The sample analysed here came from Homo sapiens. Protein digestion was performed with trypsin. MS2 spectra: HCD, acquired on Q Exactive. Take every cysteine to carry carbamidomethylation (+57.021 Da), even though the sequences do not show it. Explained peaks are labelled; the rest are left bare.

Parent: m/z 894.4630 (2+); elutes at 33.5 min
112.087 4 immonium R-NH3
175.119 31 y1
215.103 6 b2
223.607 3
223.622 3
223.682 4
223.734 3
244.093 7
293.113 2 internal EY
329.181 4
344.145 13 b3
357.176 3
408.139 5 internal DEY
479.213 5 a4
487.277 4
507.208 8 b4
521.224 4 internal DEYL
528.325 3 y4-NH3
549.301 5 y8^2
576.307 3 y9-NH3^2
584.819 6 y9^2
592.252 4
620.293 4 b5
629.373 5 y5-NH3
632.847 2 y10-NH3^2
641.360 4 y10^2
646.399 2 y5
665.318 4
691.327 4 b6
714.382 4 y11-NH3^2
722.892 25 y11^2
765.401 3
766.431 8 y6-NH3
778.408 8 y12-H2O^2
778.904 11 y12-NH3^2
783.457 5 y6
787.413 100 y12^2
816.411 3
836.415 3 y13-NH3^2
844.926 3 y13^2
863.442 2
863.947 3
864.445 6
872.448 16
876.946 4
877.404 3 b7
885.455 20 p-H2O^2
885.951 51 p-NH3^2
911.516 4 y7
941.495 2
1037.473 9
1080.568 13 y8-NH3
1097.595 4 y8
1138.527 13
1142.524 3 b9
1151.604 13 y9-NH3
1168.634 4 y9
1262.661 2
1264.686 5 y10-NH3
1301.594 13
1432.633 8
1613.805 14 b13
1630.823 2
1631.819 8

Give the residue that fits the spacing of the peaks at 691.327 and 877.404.
The gap equals 186.077 and corresponds to tryptophan (W), which has a residue mass of 186.079.

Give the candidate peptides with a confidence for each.
VDEYLAWQHTTLRR
Match confidence: near certain, 99%

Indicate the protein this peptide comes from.
Glutathione S-transferase theta-1 (GSTT1, P30711), residues 95 to 108.

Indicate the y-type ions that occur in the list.
y1, y5, y6, y7, y8, y9, y10, y11, y12 and y13.

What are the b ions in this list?
b2, b3, b4, b5, b6, b7, b9 and b13.

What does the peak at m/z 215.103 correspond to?
The peak at m/z 215.103 belongs to b2, i.e. the first 2 residues (VD), charge 1+.